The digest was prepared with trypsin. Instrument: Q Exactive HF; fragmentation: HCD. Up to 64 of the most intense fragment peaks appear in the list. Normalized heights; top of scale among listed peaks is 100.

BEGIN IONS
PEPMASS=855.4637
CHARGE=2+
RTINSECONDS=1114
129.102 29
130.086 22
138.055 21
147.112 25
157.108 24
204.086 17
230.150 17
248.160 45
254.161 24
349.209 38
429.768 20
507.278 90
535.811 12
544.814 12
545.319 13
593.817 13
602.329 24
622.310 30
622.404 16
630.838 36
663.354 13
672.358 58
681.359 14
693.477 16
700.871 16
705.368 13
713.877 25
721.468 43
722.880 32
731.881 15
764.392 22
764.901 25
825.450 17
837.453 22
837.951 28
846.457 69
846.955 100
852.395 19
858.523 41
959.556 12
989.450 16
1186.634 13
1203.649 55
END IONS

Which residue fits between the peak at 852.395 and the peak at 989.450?
gap=137.055; residue=histidine (H); residue mass=137.059

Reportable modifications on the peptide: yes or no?
No.

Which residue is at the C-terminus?
Lysine, symbol K.

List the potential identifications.
* RPGLVVVHTEDGTTTK 0.99

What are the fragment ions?
y1 +K = 147.112; y2 +T = 248.160; y3 +T = 349.209; y5 +GT = 507.278; y6 +D = 622.310; y8 +TE = 852.395; y9 +H = 989.450; b2 +RP = 254.161; b6 = 622.404; b7 +V = 721.468; b8 +H = 858.523; b8^2+ = 429.768; b10^2+ +TE = 544.814; b11 +D = 1203.649; b11^2+ = 602.329; b12^2+ +G = 630.838; b13^2+ +T = 681.359; b14^2+ +T = 731.881; y1-H2O = 129.102; y1-NH3 = 130.086; y2-H2O = 230.150; b10-H2O^2+ = 535.811; b11-NH3 = 1186.634; b11-NH3^2+ = 593.817; b13-H2O^2+ = 672.358; b14-H2O^2+ = 722.880; a7 = 693.477; p-H2O^2+ = 846.457; p-NH3^2+ = 846.955; b10^2+ M+1 = 545.319

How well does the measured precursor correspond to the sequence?
Using the theoretical m/z of 855.4627, one obtains an error of +1.2 ppm.